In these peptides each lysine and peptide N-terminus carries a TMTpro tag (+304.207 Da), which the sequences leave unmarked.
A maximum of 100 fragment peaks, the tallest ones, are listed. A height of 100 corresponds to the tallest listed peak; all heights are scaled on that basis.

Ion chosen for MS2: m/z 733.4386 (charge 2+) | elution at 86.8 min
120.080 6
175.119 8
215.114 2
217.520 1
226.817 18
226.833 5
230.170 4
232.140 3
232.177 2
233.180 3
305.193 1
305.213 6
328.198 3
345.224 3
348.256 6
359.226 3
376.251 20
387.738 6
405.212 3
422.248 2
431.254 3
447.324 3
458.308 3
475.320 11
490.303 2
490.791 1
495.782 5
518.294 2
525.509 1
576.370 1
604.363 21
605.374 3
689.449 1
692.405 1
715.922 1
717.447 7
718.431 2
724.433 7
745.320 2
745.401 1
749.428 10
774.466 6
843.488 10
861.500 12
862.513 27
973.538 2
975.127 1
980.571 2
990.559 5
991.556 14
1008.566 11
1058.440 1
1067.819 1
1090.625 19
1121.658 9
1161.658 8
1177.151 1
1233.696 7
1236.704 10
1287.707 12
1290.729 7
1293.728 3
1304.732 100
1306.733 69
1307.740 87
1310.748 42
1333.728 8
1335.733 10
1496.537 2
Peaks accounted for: 175.12 y1 +R, 232.14 y2 +G, 345.22 y3 +L, 458.31 y4 +L, 605.37 y5 +F, 692.41 y6 +S, 749.43 y7 +G, 862.51 y8 +I, 991.56 y9 +E, 1090.63 y10 +V, 376.25 b1 +A, 475.32 b2 +V, 604.36 b3 +E, 717.45 b4 +I, 774.47 b5 +G, 861.50 b6 +S, 1008.57 b7 +F, 1121.66 b8 +L, 215.11 y2-NH3, 328.20 y3-NH3, 973.54 y9-H2O, 843.49 b6-H2O, 990.56 b7-H2O, 348.26 a1, 447.32 a2, 576.37 a3, 689.45 a4, 980.57 a7, 724.43 p-H2O^2+, 405.21 int(IGSF), 120.08 immonium F, 305.21 tag ion
Candidates, best first: {"AVEIGSFLLGR": "almost certain"}
Mods: only the fixed ones | Elemental formula: C61[13C]7H113N15[15N]2O18 | Calculated mass: 1464.8625 Da | Intensity explained: 36% | Bond coverage: 10 of 10 | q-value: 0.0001 | Observed mass: 1464.863 Da

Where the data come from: The sample was digested using trypsin. Instrument: Orbitrap Fusion Lumos.